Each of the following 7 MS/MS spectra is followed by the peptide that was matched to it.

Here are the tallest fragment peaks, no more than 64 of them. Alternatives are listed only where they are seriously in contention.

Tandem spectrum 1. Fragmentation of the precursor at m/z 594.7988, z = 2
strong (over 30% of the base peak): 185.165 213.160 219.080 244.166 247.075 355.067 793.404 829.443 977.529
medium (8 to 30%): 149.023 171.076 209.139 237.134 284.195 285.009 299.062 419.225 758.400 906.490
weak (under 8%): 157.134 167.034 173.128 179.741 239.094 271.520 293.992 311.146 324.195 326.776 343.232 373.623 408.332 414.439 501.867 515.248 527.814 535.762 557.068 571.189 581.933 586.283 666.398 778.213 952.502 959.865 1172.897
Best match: DMIAEASQVPK
How sure: 0.99
Lower-ranked matches: none
Species: Mus musculus; Precursor neutral mass: 1187.583 Da
Interpreted peaks:
m/z 244.166: y2
m/z 343.232: y3
m/z 758.400: y7
m/z 829.443: y8
m/z 247.075: b2
m/z 219.080: a2
m/z 586.283: p-NH3++

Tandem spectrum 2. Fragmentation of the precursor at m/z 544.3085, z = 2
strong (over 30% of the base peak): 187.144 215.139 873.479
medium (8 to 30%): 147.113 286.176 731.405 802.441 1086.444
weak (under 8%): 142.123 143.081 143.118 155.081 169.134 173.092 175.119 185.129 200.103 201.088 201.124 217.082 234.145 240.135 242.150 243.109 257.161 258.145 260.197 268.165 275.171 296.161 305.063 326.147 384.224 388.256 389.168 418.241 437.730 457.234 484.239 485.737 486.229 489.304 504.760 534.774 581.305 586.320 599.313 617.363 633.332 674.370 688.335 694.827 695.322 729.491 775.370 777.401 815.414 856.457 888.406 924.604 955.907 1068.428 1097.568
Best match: ITAKGDINQK
How sure: 0.95
Lower-ranked matches: none
Species: Mus musculus; Precursor neutral mass: 1086.602 Da
Interpreted peaks:
m/z 147.113: y1
m/z 275.171: y2
m/z 802.441: y7
m/z 873.479: y8
m/z 215.139: b2
m/z 286.176: b3
m/z 586.320: b6
m/z 257.161: y2-H2O
m/z 258.145: y2-NH3
m/z 599.313: y5-H2O
m/z 856.457: y8-NH3
m/z 268.165: b3-H2O
m/z 187.144: a2
m/z 155.081: int(TA-H2O)
m/z 173.092: int(TA)
m/z 243.109: int(NQ)

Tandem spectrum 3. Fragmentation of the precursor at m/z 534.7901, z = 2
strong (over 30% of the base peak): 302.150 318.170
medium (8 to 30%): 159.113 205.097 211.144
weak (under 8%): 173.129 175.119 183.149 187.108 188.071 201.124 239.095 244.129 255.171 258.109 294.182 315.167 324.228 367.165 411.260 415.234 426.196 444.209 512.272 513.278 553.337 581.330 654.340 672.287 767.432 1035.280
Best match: (+42.01)-MKIGREHR
How sure: 0.90
Lower-ranked matches: none
Species: Mus musculus; Precursor neutral mass: 1067.566 Da
Interpreted peaks:
m/z 175.119: y1
m/z 654.340: y5
m/z 767.432: y6
m/z 302.150: b2
m/z 415.234: b3

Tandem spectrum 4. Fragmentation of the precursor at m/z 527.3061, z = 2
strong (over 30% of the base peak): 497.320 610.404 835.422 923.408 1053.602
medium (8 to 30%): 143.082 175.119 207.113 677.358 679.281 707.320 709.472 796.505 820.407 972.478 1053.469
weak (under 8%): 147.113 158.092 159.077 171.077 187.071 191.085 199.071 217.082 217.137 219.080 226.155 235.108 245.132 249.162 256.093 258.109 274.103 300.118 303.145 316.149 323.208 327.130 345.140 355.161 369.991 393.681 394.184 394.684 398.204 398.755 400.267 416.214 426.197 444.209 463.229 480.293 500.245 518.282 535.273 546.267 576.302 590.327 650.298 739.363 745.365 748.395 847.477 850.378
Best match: AGESVLPPKR
How sure: 0.99
Lower-ranked matches: none
Species: Mus musculus; Precursor neutral mass: 1052.598 Da
Interpreted peaks:
m/z 175.119: y1
m/z 400.267: y3
m/z 497.320: y4
m/z 610.404: y5
m/z 709.472: y6
m/z 796.505: y7
m/z 398.755: y7++
m/z 258.109: b3
m/z 345.140: b4
m/z 444.209: b5
m/z 158.092: y1-NH3
m/z 480.293: y4-NH3
m/z 327.130: b4-H2O
m/z 426.197: b5-H2O
m/z 416.214: a5
m/z 1053.602: p
m/z 159.077: int(GE-CO)
m/z 187.071: int(GE)
m/z 199.071: int(ES-H2O)
m/z 217.082: int(ES)
m/z 226.155: int(PK)
m/z 256.093: int(GES-H2O)
m/z 274.103: int(GES)
m/z 316.149: int(ESV)
m/z 323.208: int(PPK)

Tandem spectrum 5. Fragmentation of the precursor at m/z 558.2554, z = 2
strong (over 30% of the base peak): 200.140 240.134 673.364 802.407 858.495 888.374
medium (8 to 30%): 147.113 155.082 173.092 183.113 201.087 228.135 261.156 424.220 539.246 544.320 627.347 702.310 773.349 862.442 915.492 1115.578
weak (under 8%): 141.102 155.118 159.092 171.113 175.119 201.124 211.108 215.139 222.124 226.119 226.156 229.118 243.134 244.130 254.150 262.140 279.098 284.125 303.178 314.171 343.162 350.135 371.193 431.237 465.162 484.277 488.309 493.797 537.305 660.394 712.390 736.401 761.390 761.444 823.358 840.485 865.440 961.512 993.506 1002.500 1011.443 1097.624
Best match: NLDAYDYNK
How sure: 0.99
Lower-ranked matches: none
Species: Mus musculus; Precursor neutral mass: 1114.496 Da
Interpreted peaks:
m/z 147.113: y1
m/z 261.156: y2
m/z 424.220: y3
m/z 539.246: y4
m/z 702.310: y5
m/z 773.349: y6
m/z 888.374: y7
m/z 228.135: b2
m/z 343.162: b3
m/z 244.130: y2-NH3
m/z 211.108: b2-NH3
m/z 200.140: a2
m/z 350.135: int(DAY)
m/z 465.162: int(DAYD)

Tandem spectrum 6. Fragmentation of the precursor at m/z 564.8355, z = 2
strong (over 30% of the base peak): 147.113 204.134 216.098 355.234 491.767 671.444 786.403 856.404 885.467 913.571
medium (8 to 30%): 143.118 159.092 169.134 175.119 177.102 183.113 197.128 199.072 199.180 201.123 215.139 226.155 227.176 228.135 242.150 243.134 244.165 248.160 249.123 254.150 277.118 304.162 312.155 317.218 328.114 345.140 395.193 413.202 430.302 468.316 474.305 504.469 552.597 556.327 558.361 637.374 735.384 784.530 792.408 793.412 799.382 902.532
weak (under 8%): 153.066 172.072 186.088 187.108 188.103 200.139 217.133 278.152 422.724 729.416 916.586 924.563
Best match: TNELLQLIGK
How sure: 0.99
Lower-ranked matches: none
Species: Mus musculus; Precursor neutral mass: 1127.656 Da
Interpreted peaks:
m/z 147.113: y1
m/z 204.134: y2
m/z 317.218: y3
m/z 430.302: y4
m/z 558.361: y5
m/z 671.444: y6
m/z 784.530: y7
m/z 913.571: y8
m/z 216.098: b2
m/z 345.140: b3
m/z 187.108: y2-NH3
m/z 199.072: b2-NH3
m/z 328.114: b3-NH3
m/z 188.103: a2
m/z 556.327: p-NH3++
m/z 355.234: int(LLQ)
m/z 468.316: int(LLQL)

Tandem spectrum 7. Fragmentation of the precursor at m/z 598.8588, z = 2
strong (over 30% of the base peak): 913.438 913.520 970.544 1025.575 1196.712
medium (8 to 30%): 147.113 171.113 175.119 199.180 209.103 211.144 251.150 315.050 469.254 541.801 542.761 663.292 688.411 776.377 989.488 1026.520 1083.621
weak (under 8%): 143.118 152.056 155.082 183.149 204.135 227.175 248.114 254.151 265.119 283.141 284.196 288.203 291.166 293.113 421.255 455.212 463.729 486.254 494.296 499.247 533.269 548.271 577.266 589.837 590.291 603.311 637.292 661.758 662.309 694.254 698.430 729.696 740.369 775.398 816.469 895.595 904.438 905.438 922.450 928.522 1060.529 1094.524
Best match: ILGPQGNTIKR
How sure: 0.98
Lower-ranked matches: none
Species: Mus musculus; Precursor neutral mass: 1195.703 Da
Interpreted peaks:
m/z 175.119: y1
m/z 688.411: y6
m/z 816.469: y7
m/z 913.520: y8
m/z 970.544: y9
m/z 1083.621: y10
m/z 227.175: b2
m/z 284.196: b3
m/z 199.180: a2
m/z 1196.712: p
m/z 283.141: int(GPQ)

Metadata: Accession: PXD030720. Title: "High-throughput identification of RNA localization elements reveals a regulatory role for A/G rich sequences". Source organism: Mus musculus. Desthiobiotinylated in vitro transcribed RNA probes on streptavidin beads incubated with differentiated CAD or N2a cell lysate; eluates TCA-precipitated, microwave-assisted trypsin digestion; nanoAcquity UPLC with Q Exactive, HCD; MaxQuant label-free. Cleavage enzyme: trypsin. Acquired on Q Exactive HF. Fragment peaks have been charge-reduced to 1+ wherever their charge could be determined.